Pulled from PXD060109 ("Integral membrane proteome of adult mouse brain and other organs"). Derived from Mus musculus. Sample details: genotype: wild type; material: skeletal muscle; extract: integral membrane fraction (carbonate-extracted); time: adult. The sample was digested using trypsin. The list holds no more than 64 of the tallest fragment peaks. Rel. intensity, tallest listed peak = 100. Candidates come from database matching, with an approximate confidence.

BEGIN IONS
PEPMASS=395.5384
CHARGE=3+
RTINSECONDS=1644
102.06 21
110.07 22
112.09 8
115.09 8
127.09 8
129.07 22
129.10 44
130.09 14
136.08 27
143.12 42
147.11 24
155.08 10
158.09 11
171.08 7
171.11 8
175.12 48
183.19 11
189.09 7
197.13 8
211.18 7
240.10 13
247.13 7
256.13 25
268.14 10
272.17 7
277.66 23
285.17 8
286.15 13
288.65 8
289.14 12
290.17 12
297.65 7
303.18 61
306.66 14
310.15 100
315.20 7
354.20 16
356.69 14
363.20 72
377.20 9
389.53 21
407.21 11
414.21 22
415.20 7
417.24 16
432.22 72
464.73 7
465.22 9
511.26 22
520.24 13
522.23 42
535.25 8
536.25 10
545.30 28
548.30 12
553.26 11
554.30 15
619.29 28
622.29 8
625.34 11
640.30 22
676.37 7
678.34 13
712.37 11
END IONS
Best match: [-17.0265]-QRKDELEQR
Match confidence: 99%
Mods: cyclisation to pyroglutamate on the N-terminus; Chemical formula: C48H81N17O18; Calculated mass: 1183.5945 Da; Mass error: -1.0 ppm; Bond coverage: 6 of 8; Neutral mass: 1183.593 Da
Matched peaks: 102.06 (immonium E) | 112.09 (immonium R-NH3) | 158.09 (y1-NH3) | 175.12 (y1) | 247.13 (b4-H2O++) | 256.13 (b4++) | 268.14 (b2) | 285.17 (y2-H2O) | 286.15 (y2-NH3) | 303.18 (y2) | 377.20 (b6++) | 389.53 (prec-H2O+++) | 414.21 (y3-H2O) | 415.20 (y3-NH3) | 432.22 (y3) | 511.26 (b4) | 545.30 (y4) | 622.29 (b5-H2O) | 640.30 (b5)
Further peaks fit a co-eluting peptide: EQDTSAHLER [z=3] - 417.24 (y3) | 554.30 (y4) | 625.34 (y5) | 712.37 (y6)